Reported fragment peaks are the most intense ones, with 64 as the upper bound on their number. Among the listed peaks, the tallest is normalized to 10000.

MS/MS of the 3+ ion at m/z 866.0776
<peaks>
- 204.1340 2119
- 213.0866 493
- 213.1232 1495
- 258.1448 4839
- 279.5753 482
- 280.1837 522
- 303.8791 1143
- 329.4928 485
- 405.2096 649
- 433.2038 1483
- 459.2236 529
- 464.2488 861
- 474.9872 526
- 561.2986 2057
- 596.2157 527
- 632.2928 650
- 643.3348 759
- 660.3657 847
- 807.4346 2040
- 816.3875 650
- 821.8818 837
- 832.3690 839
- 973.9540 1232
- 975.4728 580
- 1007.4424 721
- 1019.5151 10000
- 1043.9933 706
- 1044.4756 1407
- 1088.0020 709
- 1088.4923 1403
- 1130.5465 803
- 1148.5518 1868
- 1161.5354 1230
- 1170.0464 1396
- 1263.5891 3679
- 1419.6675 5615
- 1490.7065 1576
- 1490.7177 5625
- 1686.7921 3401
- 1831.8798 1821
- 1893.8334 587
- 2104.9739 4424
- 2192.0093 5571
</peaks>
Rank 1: TGVFSGTN[+0.9840]NQVAGVDEPDFVKNDGK (fair, 65%); else TGVFSGTNN[+0.9840]QVAGVDEPDFVKNDGK (speculative, 25%); else TGVFSGTNNQ[+0.9840]VAGVDEPDFVKNDGK (speculative, 10%)
The peaks do not settle the modification site.
Protein: Beta propeller domain containing protein (NVIE_002220, A0A060HML7); Residues: 139-163; Protein's organism: Nitrososphaera viennensis
Fragment matches for the first candidate: y_2 (204.1340) | y_4 (433.2038) | y_5 (561.2986) | y_6 (660.3657) | y_7 (807.4346) | y_9 (1019.5151) | y_10 (1148.5518) | y_11 (1263.5891) | y_11^2 (632.2928) | y_13 (1419.6675) | y_14 (1490.7177) | y_17 (1831.8798) | y_18^2 (973.9540) | y_20 (2104.9739) | y_21 (2192.0093) | y_22^2 (1170.0464) | b_3 (258.1448) | b_4 (405.2096) | b_10 (1007.4424) | y_6-NH3 (643.3348) | y_10-H2O (1130.5465) | y_20-H2O^2 (1043.9933) | y_20-NH3^2 (1044.4756) | y_21-NH3^2 (1088.0020) | y_22-NH3^2 (1161.5354) | b_11-H2O (1088.4923) | int. PD (213.0866) | int. PDFV (459.2236)

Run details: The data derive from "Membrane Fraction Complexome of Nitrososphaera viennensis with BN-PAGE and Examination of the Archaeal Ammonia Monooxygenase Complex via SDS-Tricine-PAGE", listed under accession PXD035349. Origin (species): Nitrososphaera viennensis EN76. Sample conditions: strain: EN76; material: membrane fraction; medium: freshwater medium with ammonium chloride and pyruvate; setting: continuous bioreactor culture; extract: n-dodecyl-beta-D-maltoside solubilised membrane proteins, gel bands. The sample was digested using trypsin. The mass spectrometer used for acquisition was Q Exactive HF. Charge deconvolution was applied to those fragments whose charge was readable.